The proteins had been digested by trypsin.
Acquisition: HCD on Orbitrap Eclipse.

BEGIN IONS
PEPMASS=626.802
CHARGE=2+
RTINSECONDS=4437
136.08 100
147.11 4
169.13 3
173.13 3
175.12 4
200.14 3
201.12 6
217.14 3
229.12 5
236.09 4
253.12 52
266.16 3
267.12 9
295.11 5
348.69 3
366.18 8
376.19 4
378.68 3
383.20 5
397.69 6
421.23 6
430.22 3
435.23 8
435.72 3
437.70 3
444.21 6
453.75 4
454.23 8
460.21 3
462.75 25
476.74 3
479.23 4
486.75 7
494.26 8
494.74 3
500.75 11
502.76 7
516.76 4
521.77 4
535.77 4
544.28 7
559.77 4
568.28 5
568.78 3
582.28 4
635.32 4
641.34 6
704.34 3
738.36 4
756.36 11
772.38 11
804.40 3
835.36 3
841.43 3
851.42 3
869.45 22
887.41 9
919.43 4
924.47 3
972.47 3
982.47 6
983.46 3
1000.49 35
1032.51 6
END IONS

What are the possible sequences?
LDHKFDLMYA (confident, 99%)

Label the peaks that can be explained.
{"immonium Y": 136.08, "a2": 201.12, "b2": 229.12, "y2": 253.12, "internal HK": 266.16, "internal MY-CO": 267.12, "internal MY": 295.11, "b3": 366.18, "internal FDL": 376.19, "b6^2": 378.68, "b7^2": 435.23, "y4-H2O": 479.23, "b8^2": 500.75, "b9^2": 582.28, "b5": 641.34, "b6-H2O": 738.36, "b6": 756.36, "b7": 869.45, "b8-H2O": 982.47, "b8-NH3": 983.46, "b8": 1000.49}